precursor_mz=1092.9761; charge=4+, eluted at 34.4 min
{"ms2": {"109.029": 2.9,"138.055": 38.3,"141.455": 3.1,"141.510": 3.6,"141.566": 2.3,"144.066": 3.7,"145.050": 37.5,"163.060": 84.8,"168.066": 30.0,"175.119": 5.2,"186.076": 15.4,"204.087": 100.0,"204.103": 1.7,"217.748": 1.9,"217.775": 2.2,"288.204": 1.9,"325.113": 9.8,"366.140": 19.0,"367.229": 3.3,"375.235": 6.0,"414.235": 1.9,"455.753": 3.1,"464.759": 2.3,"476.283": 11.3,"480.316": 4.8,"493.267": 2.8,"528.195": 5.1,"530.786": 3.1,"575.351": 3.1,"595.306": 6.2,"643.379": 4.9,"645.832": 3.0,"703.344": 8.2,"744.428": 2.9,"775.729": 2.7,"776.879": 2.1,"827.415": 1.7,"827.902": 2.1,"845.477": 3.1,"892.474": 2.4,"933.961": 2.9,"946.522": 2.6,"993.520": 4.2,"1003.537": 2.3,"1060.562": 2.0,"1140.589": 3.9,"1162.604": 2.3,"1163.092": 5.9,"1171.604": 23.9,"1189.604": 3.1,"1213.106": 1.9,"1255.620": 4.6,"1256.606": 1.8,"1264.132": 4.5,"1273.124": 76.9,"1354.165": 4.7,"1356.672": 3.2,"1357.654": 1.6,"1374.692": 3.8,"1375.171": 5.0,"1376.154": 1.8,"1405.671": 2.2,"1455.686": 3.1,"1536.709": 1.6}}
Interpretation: [+229.1629]-HLYTTTGGETDFTN[+2026.6870]VTSLR - 90%
Monoisotopic mass: 4367.8623 Da
Intensity explained: 67%
Backbone bonds with an ion: 18 of 18
Protein match: Sortilin (Sort1, O54861)
Position in protein: 391-409
Order not fixed by the main ion series: none
What each peak is: 138.055: HexNAc fragment oxonium; 144.066: HexNAc fragment oxonium; 168.066: HexNAc-2H2O oxonium; 175.119: y1; 186.076: HexNAc-H2O oxonium; 204.087: HexNAc oxonium; 288.204: y2; 366.140: HexHexNAc oxonium; 367.229: b1; 375.235: y3; 414.235: b5-18^2; 464.759: b6-18^2; 476.283: y4; 480.316: b2; 493.267: b7-18^2; 528.195: Hex2HexNAc oxonium; 530.786: b8^2; 575.351: y5; 595.306: b9^2; 643.379: b3; 645.832: b10^2; 703.344: b11^2; 744.428: b4; 776.879: b12^2; 827.415: b13^2; 845.477: b5; 933.961: b15^2; 946.522: b6; 1003.537: b7; 1060.562: b8; 1171.604: b9-18; 1189.604: b9; 1273.124: Y1^2; 1374.692: Y2^2; 1405.671: b11; 1455.686: Y3^2; 1536.709: Y4^2

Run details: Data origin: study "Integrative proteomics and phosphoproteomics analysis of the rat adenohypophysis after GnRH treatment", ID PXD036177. This sample is of Rattus norvegicus origin. The protease used was trypsin. Instrument used: Q Exactive HF. Fragmentation used: HCD.